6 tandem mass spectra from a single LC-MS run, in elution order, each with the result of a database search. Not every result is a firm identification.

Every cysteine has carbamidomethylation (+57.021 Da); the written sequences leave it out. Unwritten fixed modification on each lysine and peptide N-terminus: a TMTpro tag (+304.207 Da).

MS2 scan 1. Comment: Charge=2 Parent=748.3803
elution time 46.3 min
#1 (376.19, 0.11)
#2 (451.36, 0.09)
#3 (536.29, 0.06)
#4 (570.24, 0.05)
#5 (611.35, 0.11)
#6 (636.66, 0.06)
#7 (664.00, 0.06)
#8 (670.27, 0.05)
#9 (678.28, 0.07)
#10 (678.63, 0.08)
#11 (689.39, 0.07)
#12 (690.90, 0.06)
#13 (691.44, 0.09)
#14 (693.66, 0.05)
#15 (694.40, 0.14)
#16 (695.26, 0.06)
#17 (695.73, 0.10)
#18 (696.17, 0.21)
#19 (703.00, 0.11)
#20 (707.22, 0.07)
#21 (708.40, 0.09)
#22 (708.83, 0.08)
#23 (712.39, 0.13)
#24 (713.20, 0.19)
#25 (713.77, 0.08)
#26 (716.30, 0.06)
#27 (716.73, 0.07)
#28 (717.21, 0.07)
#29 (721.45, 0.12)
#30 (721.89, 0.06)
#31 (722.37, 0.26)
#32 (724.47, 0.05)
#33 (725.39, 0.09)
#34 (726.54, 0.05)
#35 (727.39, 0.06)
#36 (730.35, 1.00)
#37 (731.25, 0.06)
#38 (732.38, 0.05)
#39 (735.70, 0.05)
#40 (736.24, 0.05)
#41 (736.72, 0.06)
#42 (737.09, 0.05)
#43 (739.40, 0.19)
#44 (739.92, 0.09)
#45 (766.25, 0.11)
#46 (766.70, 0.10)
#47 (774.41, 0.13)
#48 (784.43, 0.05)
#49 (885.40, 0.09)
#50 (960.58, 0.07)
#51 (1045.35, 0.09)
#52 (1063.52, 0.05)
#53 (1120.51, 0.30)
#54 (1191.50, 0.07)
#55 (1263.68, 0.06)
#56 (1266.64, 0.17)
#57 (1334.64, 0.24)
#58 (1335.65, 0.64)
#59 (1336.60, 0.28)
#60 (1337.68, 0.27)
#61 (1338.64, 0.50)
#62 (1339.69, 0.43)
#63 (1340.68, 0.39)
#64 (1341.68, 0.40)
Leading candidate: ACGEYCK
Match confidence: tentative
Fragment ions:
b1: 376.19
y1: 451.36
b2: 536.29
y2: 611.35
a4: 694.40
b4: 722.37
parent-H2O++: 739.40
y3: 774.41
b5: 885.40
y5: 960.58
b6: 1045.35
y6: 1120.51

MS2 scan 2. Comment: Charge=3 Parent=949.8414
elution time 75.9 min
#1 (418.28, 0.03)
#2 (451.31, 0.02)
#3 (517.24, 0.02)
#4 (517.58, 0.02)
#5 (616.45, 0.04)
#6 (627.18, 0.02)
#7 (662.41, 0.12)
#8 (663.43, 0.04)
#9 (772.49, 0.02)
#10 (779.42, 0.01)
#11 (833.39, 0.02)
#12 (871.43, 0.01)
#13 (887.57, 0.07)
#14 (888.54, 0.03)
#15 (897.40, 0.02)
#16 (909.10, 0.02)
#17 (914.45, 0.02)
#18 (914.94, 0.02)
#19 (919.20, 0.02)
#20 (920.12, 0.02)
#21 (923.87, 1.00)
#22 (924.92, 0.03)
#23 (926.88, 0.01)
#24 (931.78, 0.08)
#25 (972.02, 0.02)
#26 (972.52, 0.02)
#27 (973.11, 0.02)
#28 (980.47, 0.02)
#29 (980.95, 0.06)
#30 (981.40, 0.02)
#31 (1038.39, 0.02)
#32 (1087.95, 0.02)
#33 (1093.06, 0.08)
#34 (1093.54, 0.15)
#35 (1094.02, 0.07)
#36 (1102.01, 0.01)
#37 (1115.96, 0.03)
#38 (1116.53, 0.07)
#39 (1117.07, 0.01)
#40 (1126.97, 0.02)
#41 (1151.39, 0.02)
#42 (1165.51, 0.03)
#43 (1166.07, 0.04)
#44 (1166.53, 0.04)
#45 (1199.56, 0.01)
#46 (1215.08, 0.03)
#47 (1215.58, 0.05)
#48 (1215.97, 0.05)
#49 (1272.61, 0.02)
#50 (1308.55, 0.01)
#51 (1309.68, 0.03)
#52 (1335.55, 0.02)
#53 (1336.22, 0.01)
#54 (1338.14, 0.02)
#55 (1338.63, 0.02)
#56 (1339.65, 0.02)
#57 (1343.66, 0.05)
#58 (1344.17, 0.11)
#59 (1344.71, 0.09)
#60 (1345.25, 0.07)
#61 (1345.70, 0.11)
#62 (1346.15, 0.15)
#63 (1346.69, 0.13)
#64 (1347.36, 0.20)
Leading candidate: LVVGVDQNSYQWGYRDPNK with an M+1 precursor
Match confidence: good
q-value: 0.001
Fragment ions:
b1: 418.28
b2: 517.24
b3: 616.45
y3: 662.41
y3 isotope: 663.43
b5: 772.49
b6: 887.57
b6 isotope: 888.54
y13++: 980.47
b16++: 1093.54
y16++: 1115.96
y17++: 1165.51
y18++: 1215.08

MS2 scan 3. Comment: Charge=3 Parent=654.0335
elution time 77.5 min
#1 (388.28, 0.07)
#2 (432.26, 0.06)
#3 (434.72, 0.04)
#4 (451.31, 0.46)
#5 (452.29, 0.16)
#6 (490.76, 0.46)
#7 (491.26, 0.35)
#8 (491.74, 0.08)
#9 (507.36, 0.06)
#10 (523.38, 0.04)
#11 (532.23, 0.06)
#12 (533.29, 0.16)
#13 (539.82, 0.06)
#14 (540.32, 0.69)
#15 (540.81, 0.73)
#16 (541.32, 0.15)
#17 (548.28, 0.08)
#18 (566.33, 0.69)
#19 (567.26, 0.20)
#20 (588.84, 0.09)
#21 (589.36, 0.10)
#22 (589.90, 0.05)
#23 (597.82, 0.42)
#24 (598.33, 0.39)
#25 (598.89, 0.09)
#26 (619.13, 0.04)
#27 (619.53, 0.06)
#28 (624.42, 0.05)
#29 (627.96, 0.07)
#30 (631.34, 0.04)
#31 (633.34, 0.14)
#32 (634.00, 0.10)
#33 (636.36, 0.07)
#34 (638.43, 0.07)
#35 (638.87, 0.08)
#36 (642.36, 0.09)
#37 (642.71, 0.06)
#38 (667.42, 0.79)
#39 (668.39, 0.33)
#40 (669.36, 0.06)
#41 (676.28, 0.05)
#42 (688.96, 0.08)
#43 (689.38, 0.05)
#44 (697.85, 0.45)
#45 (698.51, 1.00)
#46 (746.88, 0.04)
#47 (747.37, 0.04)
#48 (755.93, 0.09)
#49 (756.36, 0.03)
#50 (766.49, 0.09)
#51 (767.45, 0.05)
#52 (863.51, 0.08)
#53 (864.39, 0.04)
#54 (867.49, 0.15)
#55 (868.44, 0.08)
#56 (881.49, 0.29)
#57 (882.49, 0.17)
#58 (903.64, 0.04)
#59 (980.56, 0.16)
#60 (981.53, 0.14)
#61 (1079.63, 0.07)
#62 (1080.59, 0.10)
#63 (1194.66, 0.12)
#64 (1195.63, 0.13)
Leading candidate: FAETGGLVDVTDK
Match confidence: firm
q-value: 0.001
Fragment ions:
y1: 451.31
y6++ or b7++: 490.76
b2: 523.38
b8++: 540.32
y2-H2O: 548.28
y2: 566.33
y2 isotope: 567.26
b9-H2O++: 588.84
b9++: 597.82
a3: 624.42
b10-H2O++: 638.43
y3: 667.42
y3 isotope: 668.39
b11-H2O++: 688.96
b11++: 697.85
y4: 766.49
y4 isotope: 767.45
y5-H2O: 863.51
y5-H2O isotope: 864.39
b6: 867.49
b6 isotope: 868.44
y5: 881.49
y5 isotope: 882.49
y6 or b7: 980.56
b8: 1079.63
b9: 1194.66

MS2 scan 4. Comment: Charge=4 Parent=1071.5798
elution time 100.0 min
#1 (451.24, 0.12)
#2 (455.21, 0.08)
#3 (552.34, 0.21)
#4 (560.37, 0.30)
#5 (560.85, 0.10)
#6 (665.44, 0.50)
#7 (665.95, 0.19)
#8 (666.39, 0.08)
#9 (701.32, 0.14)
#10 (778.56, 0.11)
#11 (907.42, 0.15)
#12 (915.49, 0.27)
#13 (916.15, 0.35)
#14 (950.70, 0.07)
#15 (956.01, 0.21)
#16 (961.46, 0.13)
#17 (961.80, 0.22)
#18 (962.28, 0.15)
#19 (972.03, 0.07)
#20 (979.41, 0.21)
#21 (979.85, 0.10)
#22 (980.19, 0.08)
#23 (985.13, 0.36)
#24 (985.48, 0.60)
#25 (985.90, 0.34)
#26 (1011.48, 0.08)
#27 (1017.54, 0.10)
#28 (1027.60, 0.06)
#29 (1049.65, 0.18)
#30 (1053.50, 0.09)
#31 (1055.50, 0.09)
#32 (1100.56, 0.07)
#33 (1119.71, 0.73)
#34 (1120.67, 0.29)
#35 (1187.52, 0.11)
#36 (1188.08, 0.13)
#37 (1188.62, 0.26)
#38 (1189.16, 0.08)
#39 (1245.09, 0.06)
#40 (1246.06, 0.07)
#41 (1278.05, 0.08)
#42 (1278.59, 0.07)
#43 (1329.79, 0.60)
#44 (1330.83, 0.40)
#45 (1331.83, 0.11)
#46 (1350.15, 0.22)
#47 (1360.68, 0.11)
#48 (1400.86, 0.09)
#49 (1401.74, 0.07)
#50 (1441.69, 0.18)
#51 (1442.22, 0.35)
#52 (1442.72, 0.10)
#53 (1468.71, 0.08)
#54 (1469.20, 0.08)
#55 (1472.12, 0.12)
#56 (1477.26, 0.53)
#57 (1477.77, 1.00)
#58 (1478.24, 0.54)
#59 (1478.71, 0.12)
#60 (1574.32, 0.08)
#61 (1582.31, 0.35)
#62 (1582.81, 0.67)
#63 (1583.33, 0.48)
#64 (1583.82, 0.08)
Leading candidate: SFLTYIASEDGQNVLKDNDYAPIPDEIITK with an M+1 precursor
Match confidence: good
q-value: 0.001
Fragment ions:
y1: 451.24
y2: 552.34
y7++: 560.37
y3: 665.44
y4: 778.56
y5: 907.42
b14++: 915.49
b15++: 972.03
b6-H2O: 1011.48
b7: 1100.56
y7: 1119.71
y7 isotope: 1120.67
b8: 1187.52
b16++: 1188.62
b17++: 1246.06
y9: 1329.79
y9 isotope: 1330.83
b19++: 1360.68
y10: 1400.86
y10 isotope: 1401.74
b20++: 1442.22
b21++: 1477.26
b23++: 1582.81

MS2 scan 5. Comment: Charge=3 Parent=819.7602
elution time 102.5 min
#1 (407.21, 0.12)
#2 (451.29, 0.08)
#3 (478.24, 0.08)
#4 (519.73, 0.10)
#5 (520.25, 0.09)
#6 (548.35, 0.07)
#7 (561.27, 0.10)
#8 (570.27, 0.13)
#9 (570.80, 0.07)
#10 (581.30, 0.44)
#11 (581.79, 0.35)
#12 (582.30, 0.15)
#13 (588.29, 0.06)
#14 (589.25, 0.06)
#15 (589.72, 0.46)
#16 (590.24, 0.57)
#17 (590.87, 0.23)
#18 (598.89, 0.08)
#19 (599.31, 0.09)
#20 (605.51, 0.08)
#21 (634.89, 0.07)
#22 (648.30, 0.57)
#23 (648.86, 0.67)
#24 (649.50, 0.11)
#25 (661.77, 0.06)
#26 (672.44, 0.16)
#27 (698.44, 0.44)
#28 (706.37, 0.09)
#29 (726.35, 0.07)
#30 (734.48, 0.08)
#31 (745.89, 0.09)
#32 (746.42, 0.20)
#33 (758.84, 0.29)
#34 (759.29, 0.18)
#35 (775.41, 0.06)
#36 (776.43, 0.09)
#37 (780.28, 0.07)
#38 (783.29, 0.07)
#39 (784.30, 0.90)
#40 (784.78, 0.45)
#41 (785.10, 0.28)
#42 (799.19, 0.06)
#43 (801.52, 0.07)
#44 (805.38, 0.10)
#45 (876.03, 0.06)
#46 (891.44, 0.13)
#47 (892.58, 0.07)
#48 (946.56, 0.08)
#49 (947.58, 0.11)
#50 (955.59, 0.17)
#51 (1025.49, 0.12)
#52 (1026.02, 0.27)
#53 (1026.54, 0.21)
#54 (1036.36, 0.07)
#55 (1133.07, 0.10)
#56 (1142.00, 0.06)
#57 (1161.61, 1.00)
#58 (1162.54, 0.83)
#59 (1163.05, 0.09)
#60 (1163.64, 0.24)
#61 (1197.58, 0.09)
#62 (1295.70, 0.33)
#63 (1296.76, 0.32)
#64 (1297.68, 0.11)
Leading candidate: VIMQDFTGVPCVVDLATMR with an M+1 precursor
Match confidence: firm
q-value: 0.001
Fragment ions:
y3: 407.21
y4: 478.24
y10++: 581.30
b3 or b9++: 648.30
y6: 706.37
b4: 776.43
y14++: 783.29
y7: 805.38
b13++: 876.03
b5: 891.44
b5 isotope: 892.58
b16++: 1026.02
y10: 1161.61
y10 isotope: 1162.54
b9: 1295.70
b9 isotope: 1296.76

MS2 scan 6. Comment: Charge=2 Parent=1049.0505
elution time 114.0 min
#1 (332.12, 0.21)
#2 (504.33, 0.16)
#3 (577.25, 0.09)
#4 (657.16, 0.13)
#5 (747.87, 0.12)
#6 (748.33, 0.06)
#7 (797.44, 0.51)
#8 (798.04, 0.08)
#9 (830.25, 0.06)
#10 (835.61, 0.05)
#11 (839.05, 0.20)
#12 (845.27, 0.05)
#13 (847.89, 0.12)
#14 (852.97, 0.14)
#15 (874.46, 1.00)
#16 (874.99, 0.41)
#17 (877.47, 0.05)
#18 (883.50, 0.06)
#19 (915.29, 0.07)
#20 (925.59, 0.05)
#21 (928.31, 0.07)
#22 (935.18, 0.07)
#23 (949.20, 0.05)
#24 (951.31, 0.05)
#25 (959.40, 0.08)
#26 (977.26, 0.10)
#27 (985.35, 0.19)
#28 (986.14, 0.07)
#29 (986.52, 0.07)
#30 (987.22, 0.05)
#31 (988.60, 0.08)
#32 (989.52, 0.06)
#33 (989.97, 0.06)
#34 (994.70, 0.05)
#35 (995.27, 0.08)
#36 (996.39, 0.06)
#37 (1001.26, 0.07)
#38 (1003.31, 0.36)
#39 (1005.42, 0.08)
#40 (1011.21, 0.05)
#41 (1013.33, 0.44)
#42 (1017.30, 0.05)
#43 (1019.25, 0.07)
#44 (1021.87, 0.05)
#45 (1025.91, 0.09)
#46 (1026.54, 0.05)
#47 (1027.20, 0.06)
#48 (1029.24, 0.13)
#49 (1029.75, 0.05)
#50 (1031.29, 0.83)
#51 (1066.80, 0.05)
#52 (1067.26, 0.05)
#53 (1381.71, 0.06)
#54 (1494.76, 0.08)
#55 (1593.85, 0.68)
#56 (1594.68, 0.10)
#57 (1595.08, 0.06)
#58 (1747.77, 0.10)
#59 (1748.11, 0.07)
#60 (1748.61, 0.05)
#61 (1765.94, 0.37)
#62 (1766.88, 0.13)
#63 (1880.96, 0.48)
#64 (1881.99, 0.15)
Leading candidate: YGSLAEEVLDLVTADPT
Match confidence: good
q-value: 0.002
Fragment ions:
y3: 332.12
y5: 504.33
b6: 925.59
a7: 1026.54
b10: 1381.71
b11: 1494.76
b12: 1593.85
b12 isotope: 1594.68
b14: 1765.94
b14 isotope: 1766.88
b15: 1880.96
b15 isotope: 1881.99

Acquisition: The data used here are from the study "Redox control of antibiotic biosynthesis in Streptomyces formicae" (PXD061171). This sample is of Streptomyces formicae origin. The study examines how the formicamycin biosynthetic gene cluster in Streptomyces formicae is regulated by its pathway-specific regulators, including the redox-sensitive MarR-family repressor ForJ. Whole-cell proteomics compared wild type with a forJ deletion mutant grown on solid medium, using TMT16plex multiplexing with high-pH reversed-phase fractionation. Conditions of this sample: material: whole-cell biomass; medium: SFM agar; time: 5 days growth. Digestion enzyme: trypsin. The spectra come from Orbitrap Eclipse, and fragmentation was by CID. Fragment m/z values are accurate only to about 0.5.